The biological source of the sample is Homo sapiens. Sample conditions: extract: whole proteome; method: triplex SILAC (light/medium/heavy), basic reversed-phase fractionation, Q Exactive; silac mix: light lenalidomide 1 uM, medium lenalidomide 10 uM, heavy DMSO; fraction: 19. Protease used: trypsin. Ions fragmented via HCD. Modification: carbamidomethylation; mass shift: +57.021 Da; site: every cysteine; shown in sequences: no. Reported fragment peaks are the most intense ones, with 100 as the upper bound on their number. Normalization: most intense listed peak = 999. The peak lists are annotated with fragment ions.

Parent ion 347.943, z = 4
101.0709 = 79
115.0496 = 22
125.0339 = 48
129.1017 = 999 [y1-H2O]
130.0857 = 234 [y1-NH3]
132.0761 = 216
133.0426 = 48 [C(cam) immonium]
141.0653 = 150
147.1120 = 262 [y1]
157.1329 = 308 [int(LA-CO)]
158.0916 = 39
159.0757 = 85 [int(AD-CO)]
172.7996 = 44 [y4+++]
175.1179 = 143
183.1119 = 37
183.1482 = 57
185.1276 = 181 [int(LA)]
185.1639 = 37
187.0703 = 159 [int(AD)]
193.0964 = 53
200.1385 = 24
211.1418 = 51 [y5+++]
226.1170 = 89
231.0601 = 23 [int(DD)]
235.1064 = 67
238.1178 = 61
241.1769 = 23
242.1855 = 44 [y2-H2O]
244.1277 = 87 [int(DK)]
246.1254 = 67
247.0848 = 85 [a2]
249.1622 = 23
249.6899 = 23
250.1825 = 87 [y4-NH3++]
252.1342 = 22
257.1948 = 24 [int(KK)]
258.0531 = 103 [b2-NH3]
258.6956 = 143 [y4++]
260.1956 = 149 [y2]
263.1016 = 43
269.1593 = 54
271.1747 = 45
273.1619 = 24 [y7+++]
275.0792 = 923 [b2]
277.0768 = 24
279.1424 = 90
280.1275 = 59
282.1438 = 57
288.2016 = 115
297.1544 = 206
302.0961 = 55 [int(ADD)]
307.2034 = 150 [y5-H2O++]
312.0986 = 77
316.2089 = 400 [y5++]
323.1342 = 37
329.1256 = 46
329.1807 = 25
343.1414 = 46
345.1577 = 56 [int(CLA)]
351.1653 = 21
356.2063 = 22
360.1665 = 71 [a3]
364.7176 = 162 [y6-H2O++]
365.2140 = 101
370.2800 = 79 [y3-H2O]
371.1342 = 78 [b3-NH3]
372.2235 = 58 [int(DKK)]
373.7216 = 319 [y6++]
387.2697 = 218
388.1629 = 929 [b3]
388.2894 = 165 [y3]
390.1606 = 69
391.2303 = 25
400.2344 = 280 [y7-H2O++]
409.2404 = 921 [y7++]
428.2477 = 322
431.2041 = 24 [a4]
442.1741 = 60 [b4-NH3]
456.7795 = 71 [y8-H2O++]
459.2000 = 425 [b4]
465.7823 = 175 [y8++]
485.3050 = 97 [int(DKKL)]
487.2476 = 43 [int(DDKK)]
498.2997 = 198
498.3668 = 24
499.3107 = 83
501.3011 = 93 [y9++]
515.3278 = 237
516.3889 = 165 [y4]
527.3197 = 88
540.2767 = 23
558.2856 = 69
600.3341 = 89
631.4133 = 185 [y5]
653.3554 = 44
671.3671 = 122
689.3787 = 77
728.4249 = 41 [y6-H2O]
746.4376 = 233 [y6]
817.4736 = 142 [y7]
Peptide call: NCLALADDKKLK (high)
Formula: C59H105N17O19S; Share of listed intensity explained: 70%; Backbone bonds with an ion: 10 of 11; Protein: Core histone macro-H2A.1 (MACROH2A1, O75367); Protein positions: 293-304; Measured neutral mass: 1387.743 Da